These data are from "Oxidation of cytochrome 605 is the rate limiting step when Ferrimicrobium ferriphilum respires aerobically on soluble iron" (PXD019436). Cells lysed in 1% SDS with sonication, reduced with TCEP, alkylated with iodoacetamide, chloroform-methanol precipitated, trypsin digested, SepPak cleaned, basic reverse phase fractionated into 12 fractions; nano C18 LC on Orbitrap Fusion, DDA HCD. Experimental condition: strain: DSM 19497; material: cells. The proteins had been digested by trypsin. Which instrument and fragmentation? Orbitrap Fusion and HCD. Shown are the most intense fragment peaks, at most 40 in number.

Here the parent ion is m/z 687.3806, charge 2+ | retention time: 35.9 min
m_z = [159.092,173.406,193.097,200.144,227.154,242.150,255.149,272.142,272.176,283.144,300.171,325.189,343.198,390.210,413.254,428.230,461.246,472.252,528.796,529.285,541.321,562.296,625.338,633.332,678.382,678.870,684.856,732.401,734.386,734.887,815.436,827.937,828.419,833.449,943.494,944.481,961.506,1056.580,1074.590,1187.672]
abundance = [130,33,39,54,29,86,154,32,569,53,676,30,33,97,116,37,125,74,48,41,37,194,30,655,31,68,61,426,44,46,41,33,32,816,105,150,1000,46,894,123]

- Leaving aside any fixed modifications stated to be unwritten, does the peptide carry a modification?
  None to report.

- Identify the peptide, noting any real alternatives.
  WLIQTVATAGTGR
Confidence: 99%

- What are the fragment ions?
  imm(W) (159.092); IQ internal (242.150); a2 (272.176); b2 (300.171); IQT-18 internal (325.189); IQT internal (343.198); y4 (390.210); b3 (413.254); y5 (461.246); y10-18(2+) (472.252); y11-18(2+) (528.796); y11-17(2+) (529.285); y6 (562.296); b5-17 (625.338); y7 (633.332); precursor-18(2+) (678.382); precursor-17(2+) (678.870); y8 (732.401); y9-18 (815.436); y9 (833.449); y10-18 (943.494); y10-17 (944.481); y10 (961.506); y11-18 (1056.580); y11 (1074.590); y12 (1187.672)

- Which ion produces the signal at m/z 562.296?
  The m/z 562.296 peak is y6, meaning the last 6 residues (TAGTGR), charge 1+.

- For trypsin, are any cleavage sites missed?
  None.

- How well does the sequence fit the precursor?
  Calculated m/z: 687.3804; error: +0.3 ppm.

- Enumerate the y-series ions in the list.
  y4, y5, y6, y7, y8, y9, y10, y11 and y12.